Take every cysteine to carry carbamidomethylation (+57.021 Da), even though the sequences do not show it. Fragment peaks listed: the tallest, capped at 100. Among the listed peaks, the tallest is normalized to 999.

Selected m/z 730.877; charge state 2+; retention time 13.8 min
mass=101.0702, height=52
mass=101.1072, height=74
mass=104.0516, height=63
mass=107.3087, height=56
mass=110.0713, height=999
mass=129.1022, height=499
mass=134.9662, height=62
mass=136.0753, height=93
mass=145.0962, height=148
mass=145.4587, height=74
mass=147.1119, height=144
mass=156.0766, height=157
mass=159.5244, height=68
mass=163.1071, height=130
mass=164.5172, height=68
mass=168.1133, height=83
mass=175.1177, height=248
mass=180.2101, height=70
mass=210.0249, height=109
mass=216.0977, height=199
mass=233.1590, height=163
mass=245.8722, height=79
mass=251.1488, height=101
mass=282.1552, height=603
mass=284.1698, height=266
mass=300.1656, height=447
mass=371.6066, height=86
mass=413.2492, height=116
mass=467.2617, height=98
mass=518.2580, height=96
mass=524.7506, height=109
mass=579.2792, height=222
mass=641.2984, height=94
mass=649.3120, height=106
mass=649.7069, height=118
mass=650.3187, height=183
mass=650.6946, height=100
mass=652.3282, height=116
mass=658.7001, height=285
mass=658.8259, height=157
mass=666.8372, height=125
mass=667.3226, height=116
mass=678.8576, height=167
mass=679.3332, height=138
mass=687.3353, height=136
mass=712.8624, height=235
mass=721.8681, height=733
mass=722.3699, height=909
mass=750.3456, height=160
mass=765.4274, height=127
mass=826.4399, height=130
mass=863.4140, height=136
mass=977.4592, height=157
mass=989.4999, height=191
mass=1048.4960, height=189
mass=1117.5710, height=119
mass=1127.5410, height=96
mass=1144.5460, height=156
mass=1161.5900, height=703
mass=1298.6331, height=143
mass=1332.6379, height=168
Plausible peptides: {"KSQQYDLNALH[Oxidation]K": "medium"}
Neutral mass: 1459.739 Da
Fragment matches:
mz,ion
101.0702,immonium Q
101.1072,a1
110.0713,immonium H
129.1022,y1-18
136.0753,immonium Y
147.1119,y1
216.0977,int SQ
282.1552,y2-18
300.1656,y2
413.2492,y3
467.2617,y4-17
524.7506,b9(2+)
649.3120,b11-17(2+)
666.8372,y11(2+)
721.8681,p-18(2+)
722.3699,p-17(2+)
750.3456,b6
826.4399,y7
863.4140,b7
977.4592,b8
989.4999,y8
1048.4960,b9
1117.5710,y9
1144.5460,b10-17
1161.5900,b10
1332.6379,y11

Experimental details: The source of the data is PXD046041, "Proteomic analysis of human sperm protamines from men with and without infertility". Material from Homo sapiens was analysed. Sample conditions: material: sperm; extract: acid-extracted protamines, gel bands of protamine 1 and 2. Proteolysis was carried out with trypsin. Tandem mass spectra were obtained on Orbitrap Fusion Lumos.